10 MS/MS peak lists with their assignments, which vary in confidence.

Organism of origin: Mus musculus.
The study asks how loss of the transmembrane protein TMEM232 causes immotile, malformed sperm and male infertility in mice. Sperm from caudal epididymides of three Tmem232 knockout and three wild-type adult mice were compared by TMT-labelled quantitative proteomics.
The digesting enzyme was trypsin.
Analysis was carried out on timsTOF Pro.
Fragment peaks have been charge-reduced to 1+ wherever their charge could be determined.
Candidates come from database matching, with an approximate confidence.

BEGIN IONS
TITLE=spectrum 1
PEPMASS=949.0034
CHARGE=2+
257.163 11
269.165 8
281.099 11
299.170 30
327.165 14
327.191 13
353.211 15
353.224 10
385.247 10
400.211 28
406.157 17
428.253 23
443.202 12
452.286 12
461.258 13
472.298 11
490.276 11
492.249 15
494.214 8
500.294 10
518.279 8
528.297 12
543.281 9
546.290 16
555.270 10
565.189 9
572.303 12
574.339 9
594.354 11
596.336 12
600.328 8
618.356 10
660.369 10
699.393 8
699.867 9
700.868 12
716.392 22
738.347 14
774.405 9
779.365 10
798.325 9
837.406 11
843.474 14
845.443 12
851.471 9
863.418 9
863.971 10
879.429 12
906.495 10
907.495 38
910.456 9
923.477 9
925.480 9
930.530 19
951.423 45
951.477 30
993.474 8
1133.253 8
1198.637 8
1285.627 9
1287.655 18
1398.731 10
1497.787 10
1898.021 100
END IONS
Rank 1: TAVQVLSSGEVHDIVSQK (prob. 60%); or anything else (prob. 40%)
Fragment assignments: 1285.63 is y12; 1398.73 is y13; 699.87 is y13++; 1497.79 is y14; 400.21 is b4; 699.39 is b7; 907.50 is y8-H2O; 594.35 is b6-H2O

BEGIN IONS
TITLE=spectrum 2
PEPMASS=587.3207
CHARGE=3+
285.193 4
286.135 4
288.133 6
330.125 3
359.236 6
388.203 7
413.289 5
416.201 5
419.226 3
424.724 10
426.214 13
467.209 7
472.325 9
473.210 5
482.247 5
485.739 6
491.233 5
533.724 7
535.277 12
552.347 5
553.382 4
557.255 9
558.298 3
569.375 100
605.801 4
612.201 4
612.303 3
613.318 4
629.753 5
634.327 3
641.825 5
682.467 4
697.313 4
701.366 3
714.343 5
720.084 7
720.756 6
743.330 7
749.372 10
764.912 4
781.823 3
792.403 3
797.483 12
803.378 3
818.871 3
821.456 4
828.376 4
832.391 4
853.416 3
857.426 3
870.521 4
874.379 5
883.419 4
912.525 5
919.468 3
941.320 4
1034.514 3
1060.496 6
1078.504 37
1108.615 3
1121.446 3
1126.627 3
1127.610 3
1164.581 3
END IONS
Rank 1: HLHFVDVDDLPIIAR (prob. 99%)
Fragment assignments: 359.24 is y3; 472.33 is y4; 569.38 is y5; 285.19 is y5++; 682.47 is y6; 797.48 is y7; 912.53 is y8; 1126.63 is y10; 388.20 is b3; 535.28 is b4; 749.37 is b6; 424.72 is b7++; 482.25 is b8++; 1078.50 is b9; 701.37 is b12++; 552.35 is y5-NH3; 1108.62 is y10-H2O; 1060.50 is b9-H2O

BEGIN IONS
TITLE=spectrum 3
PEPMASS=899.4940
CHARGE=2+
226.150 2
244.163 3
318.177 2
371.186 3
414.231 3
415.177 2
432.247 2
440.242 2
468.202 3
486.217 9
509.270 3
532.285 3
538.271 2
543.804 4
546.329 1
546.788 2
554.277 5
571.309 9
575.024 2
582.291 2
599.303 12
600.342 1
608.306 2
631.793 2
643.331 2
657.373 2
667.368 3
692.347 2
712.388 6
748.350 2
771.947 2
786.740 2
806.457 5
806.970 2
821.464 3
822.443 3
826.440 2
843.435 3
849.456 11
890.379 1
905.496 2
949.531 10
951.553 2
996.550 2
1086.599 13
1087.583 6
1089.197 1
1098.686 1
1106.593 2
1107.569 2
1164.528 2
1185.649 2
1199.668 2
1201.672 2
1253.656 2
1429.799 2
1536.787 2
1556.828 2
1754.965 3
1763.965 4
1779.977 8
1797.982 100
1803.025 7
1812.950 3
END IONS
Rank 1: GEALDLLHGSLFLSTPK (prob. 99%)
Fragment assignments: 244.16 is y2; 432.25 is y4; 949.53 is y9; 1086.60 is y10; 543.80 is y10++; 1199.67 is y11; 600.34 is y11++; 806.46 is y15++; 371.19 is b4; 486.22 is b5; 599.30 is b6; 712.39 is b7; 849.46 is b8; 1106.59 is b11; 1253.66 is b12; 826.44 is b16++; 414.23 is y4-H2O; 468.20 is b5-H2O; 1536.79 is b15-H2O; 571.31 is a6; 1797.98 is precursor

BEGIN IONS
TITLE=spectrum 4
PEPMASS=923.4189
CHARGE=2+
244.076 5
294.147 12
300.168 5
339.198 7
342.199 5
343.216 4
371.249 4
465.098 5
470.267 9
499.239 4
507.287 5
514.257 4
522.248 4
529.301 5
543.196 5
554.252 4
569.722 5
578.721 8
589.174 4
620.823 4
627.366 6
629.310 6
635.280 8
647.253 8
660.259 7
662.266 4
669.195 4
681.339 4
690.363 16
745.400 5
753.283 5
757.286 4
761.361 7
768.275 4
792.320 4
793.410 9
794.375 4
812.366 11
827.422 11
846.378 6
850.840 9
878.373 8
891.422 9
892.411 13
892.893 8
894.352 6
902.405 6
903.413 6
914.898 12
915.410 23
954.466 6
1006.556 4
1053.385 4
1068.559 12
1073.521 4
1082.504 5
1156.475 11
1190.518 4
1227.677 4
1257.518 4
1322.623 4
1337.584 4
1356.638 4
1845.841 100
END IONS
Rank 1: LDC(+57.02)TQC(+57.02)LQHPWLM(+15.99)K (prob. 90%)
Fragment assignments: 294.15 is y2; 690.36 is y5; 827.42 is y6; 1068.56 is y8; 1356.64 is y10; 1156.48 is b9; 891.42 is precursor-CH4SO++; 914.90 is precursor-NH3++; 1845.84 is precursor

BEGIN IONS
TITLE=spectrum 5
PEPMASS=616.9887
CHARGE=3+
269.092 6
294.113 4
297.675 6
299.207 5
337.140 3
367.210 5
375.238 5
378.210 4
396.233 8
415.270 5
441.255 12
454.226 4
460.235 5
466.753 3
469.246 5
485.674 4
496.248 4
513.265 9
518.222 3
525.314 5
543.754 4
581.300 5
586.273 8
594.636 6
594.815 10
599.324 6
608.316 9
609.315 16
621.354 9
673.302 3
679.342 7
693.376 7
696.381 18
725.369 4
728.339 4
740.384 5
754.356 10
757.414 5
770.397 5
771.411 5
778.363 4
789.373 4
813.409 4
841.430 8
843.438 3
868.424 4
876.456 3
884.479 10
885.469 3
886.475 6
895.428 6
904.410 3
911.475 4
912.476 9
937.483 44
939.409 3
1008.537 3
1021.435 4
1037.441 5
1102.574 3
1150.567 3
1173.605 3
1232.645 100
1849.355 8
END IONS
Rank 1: RAVNPTMAAPGSPSLSHR (prob. 90%)
Fragment assignments: 599.32 is y5; 696.38 is y6; 937.48 is y9; 469.25 is y9++; 1008.54 is y10; 441.26 is b4; 770.40 is b7; 841.43 is b8; 912.48 is b9; 679.34 is y6-NH3; 460.24 is y9-H2O++; 496.25 is y10-NH3++; 621.35 is b6-H2O; 895.43 is b9-NH3; 884.48 is a9

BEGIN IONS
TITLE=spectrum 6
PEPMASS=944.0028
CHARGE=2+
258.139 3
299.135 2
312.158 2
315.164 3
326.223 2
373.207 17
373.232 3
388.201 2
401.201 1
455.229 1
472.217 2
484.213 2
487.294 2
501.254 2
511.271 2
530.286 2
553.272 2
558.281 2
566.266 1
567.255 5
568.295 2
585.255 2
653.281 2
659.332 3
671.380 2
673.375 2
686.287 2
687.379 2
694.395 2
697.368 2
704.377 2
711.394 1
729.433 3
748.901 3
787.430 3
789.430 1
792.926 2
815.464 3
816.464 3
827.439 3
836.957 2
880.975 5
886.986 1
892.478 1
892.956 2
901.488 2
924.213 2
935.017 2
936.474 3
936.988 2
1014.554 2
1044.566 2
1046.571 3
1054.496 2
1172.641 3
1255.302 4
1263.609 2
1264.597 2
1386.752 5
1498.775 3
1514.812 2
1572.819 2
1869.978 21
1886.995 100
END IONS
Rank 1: QSVWTLQQTSNKLPEK (prob. 90%)
Fragment assignments: 373.21 is y3; 815.46 is y7; 1044.57 is y9; 1172.64 is y10; 1386.75 is y12; 1572.82 is y13; 315.16 is b3; 501.25 is b4; 1514.81 is b13; 711.39 is y6-NH3; 827.44 is y14-H2O++; 484.21 is b4-NH3; 585.26 is b5-NH3; 697.37 is b6-H2O; 748.90 is b13-H2O++; 1887.00 is precursor

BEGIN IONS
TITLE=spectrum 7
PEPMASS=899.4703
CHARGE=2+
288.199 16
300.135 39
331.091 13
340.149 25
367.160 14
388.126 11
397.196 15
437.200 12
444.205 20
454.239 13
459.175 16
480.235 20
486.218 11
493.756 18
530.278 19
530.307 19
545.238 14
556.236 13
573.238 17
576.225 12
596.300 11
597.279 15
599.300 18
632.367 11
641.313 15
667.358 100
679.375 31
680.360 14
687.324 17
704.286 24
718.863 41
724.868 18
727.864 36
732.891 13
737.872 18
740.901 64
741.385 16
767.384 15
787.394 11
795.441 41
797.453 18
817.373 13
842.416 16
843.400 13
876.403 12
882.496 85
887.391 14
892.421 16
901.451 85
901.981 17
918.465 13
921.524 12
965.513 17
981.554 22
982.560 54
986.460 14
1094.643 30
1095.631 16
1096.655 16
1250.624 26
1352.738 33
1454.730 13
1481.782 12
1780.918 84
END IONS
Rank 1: MSVQEEIVSKHNQLR (prob. 99%)
Fragment assignments: 288.20 is y2; 530.31 is y4; 667.36 is y5; 882.50 is y7; 981.55 is y8; 1094.64 is y9; 1352.74 is y11; 740.90 is y12++; 704.29 is b6; 817.37 is b7; 300.14 is b3-H2O; 986.46 is b9-NH3; 1250.62 is b11-H2O; 444.21 is internal-SVQE; 486.22 is internal-VQEE

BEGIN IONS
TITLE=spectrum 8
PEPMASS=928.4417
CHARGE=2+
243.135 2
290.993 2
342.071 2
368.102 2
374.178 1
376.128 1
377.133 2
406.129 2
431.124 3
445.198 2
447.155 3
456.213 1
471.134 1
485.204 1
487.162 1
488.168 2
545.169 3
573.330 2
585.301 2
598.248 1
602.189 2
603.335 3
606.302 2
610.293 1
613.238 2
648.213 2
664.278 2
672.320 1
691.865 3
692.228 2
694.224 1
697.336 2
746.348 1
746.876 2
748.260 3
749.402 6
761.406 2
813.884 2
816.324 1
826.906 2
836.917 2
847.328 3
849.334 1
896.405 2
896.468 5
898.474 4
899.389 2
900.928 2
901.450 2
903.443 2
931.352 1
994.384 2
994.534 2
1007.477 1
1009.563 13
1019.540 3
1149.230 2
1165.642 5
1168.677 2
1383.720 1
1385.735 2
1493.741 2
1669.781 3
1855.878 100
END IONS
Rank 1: GEC(+57.02)QSEGVLFFQGNRK (prob. 90%)
Fragment assignments: 749.40 is y6; 896.47 is y7; 1009.56 is y8; 1165.64 is y10; 1669.78 is y14; 748.26 is b7; 847.33 is b8; 585.30 is y5-NH3; 746.88 is y13-NH3++; 826.91 is y14-NH3++; 545.17 is b5-NH3; 1855.88 is precursor

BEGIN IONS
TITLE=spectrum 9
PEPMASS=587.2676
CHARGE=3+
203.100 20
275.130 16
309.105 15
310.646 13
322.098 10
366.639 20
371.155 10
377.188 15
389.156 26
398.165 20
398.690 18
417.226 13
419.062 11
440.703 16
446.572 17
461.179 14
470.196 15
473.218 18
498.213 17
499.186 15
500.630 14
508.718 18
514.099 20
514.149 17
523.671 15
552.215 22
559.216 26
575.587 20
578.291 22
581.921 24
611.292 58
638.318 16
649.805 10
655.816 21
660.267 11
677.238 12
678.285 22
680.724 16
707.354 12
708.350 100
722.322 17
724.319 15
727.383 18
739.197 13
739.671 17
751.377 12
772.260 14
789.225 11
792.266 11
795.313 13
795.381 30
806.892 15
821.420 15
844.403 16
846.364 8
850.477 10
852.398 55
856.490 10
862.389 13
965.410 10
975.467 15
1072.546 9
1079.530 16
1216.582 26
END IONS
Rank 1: ENYHHNIGSPYC(+57.02)LR (prob. 99%)
Fragment assignments: 611.29 is y4; 708.35 is y5; 795.38 is y6; 852.40 is y7; 1079.53 is y9; 1216.58 is y10; 795.31 is b6; 398.17 is b6++; 965.41 is b8; 389.16 is b6-H2O++

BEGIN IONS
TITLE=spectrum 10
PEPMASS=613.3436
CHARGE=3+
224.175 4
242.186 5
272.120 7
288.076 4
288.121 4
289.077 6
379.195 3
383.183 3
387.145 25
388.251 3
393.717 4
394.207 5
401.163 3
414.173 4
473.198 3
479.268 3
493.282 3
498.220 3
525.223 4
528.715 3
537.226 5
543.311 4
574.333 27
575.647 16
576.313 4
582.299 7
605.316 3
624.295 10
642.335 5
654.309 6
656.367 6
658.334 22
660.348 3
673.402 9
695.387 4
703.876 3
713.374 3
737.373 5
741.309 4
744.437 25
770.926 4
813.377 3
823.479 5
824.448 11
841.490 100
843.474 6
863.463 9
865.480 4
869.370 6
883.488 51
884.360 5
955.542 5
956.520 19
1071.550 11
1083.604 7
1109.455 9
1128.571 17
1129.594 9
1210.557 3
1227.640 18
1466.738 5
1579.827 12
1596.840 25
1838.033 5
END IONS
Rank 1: IKGDLDISIPKPEGDLK (prob. 90%)
Fragment assignments: 658.33 is y6; 393.72 is y7++; 883.49 is y8; 1083.60 is y10; 656.37 is y12++; 1596.84 is y15; 575.65 is y16+++; 242.19 is b2; 642.34 is b6; 955.54 is b9; 865.48 is y8-H2O; 1579.83 is y15-NH3; 224.18 is b2-H2O; 824.45 is b8-H2O; 695.39 is b13-NH3++; 401.16 is internal-GDLD; 624.30 is internal-PKPEGD